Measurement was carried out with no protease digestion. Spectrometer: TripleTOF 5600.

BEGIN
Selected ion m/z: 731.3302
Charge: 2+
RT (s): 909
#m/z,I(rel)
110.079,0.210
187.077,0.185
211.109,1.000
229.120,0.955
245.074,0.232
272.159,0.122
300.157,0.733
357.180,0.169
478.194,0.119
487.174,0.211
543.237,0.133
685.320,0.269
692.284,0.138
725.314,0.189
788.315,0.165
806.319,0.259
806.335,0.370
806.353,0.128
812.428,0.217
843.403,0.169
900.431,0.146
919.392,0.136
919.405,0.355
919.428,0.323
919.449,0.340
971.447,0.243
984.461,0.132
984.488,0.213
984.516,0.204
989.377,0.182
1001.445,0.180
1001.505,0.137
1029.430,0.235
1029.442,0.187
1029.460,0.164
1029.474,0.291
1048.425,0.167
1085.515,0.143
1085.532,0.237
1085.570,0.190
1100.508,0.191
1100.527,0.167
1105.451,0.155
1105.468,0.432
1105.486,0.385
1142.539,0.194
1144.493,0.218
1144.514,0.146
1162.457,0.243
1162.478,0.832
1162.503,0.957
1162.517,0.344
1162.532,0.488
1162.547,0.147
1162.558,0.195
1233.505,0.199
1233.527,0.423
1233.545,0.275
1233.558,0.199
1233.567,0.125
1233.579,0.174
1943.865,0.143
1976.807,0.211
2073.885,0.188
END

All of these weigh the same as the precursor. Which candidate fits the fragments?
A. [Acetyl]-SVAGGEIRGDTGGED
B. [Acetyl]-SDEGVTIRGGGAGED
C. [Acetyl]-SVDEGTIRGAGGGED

A fits best.

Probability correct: 0.99
Peak identities: {"211.109": "b2-H2O", "229.120": "b2", "245.074": "y2-H2O", "272.159": "a3", "300.157": "b3", "357.180": "b4", "543.237": "b6", "788.315": "y8-H2O", "806.335": "y8", "812.428": "b8", "919.405": "y9", "984.488": "b10", "1085.515": "b11", "1105.468": "y11", "1142.539": "b12", "1144.493": "y12-H2O", "1162.503": "y12", "1233.527": "y13"}